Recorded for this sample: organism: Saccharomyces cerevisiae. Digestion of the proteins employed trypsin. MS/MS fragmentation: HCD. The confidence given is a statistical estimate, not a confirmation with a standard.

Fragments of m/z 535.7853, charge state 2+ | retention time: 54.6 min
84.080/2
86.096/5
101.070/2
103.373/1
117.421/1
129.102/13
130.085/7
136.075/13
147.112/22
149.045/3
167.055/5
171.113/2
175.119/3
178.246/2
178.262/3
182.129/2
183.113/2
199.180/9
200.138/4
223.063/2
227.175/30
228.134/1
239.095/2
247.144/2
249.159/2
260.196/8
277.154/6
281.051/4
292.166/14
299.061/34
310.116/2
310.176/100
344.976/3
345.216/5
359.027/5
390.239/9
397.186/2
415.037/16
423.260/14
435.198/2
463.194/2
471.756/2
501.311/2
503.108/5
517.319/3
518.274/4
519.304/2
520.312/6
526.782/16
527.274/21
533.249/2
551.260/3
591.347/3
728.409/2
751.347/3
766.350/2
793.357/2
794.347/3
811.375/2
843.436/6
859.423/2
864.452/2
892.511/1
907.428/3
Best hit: QVDHAPYLK
How sure: almost certain, 99%
Mods: none
Molecular formula: C49H75N13O14
Calculated monoisotopic mass: 1069.5556 Da
Share of listed intensity explained: 36%
Bonds covered: 8 of 8
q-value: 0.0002
Stretches of unproven order: none
Fragment ions:
84.080/2 "imm. K-NH3"
86.096/5 "imm. L/I"
101.070/2 "a1"
103.373/1 "none"
117.421/1 "none"
129.102/13 "y1-H2O"
130.085/7 "y1-NH3"
136.075/13 "imm. Y"
147.112/22 "y1"
149.045/3 "none"
167.055/5 "none"
171.113/2 "none"
175.119/3 "none"
178.246/2 "none"
178.262/3 "none"
182.129/2 "none"
183.113/2 "none"
199.180/9 "none"
200.138/4 "a2"
223.063/2 "none"
227.175/30 "none"
228.134/1 "b2"
239.095/2 "none"
247.144/2 "none"
249.159/2 "none"
260.196/8 "y2"
277.154/6 "none"
281.051/4 "none"
292.166/14 "none"
299.061/34 "none"
310.116/2 "none"
310.176/100 "none"
344.976/3 "none"
345.216/5 "none"
359.027/5 "none"
390.239/9 "none"
397.186/2 "b7-H2O++"
415.037/16 "none"
423.260/14 "y3"
435.198/2 "none"
463.194/2 "b4-NH3"
471.756/2 "y8++"
501.311/2 "none"
503.108/5 "none"
517.319/3 "none"
518.274/4 "none"
519.304/2 "none"
520.312/6 "y4"
526.782/16 "parent-H2O++"
527.274/21 "parent-NH3++"
533.249/2 "b5-H2O"
551.260/3 "b5"
591.347/3 "y5"
728.409/2 "y6"
751.347/3 "none"
766.350/2 "none"
793.357/2 "b7-H2O"
794.347/3 "b7-NH3"
811.375/2 "b7"
843.436/6 "y7"
859.423/2 "none"
864.452/2 "none"
892.511/1 "none"
907.428/3 "b8-NH3"